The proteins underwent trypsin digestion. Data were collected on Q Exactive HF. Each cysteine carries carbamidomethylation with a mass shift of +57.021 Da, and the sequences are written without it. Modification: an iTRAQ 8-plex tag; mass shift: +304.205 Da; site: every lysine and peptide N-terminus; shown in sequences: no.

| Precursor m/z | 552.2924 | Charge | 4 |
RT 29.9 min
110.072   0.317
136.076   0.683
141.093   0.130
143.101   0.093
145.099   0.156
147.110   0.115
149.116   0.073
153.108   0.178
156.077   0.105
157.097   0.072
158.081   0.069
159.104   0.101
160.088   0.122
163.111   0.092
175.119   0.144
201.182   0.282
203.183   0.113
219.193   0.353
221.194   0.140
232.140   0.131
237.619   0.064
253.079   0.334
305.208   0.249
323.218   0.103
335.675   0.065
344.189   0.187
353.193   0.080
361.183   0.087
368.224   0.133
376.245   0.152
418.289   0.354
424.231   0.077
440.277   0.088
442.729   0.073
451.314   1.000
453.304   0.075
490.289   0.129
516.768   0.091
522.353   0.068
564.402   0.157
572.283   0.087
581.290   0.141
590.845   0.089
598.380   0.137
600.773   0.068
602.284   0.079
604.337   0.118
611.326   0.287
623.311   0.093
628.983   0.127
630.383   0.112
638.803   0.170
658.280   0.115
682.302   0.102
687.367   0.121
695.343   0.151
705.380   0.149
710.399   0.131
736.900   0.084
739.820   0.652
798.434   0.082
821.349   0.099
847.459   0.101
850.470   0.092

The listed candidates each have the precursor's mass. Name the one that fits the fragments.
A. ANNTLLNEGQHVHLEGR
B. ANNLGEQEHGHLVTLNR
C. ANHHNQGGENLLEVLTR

A, ANNTLLNEGQHVHLEGR.

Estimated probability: 0.99
Identified fragments: imm(H) = 110.072 | y1 = 175.119 | y2 = 232.140 | y3 = 361.183 | b1 = 376.245 | y7^2 = 424.231 | b2 = 490.289 | y9^2 = 516.768 | y10-H2O^2 = 572.283 | y10^2 = 581.290 | b3 = 604.337 | y5 = 611.326 | b4-H2O = 687.367 | b4 = 705.380 | y6 = 710.399 | b12^2 = 798.434 | y7 = 847.459